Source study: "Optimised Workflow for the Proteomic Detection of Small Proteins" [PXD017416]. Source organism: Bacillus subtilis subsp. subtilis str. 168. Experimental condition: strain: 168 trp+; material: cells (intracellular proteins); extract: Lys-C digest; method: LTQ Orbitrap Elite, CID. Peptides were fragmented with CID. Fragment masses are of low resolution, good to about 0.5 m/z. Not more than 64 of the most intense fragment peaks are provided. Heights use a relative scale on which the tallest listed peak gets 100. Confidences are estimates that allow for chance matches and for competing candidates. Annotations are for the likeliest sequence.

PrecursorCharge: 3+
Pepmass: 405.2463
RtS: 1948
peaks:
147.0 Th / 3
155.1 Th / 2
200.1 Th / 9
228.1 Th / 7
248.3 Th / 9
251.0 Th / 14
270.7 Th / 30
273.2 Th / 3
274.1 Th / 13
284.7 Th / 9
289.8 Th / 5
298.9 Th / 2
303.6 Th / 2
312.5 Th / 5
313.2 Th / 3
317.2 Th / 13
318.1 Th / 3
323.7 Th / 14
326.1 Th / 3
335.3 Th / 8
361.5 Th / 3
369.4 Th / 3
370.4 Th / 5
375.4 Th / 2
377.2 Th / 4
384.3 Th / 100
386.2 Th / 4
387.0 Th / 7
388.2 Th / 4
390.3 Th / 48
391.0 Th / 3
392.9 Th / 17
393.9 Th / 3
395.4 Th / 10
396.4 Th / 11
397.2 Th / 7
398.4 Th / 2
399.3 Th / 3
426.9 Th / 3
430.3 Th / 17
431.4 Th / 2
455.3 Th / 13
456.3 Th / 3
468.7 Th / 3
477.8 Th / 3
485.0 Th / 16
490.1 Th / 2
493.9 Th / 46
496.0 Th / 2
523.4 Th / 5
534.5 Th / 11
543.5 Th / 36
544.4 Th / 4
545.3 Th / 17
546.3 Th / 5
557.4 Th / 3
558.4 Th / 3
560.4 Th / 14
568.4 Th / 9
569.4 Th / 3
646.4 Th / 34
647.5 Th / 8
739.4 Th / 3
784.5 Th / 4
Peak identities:
y1	147.0
a2	200.1
b2	228.1
y5^2	273.2
b5^2	284.7
y3	317.2
y6^2	323.7
b6^2	335.3
b3	384.3
b7^2	392.9
y4	430.3
y4 13C	431.4
b4	455.3
b4 13C	456.3
b9^2	477.8
y9-H2O^2	485.0
y9^2	493.9
b10^2 or y10-H2O^2	534.5
y10^2	543.5
y5	545.3
y5 13C	546.3
b5	568.4
b5 13C	569.4
y6	646.4
y6 13C	647.5
b7	784.5
Proposed sequence: (+57.02)-AVRALTDLGIK, probability 0.85
Formula: C53H96N16O16
Cleavages seen: 10 of 10
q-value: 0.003
Source protein: Transaldolase (tal, P19669)
Protein's organism: Bacillus subtilis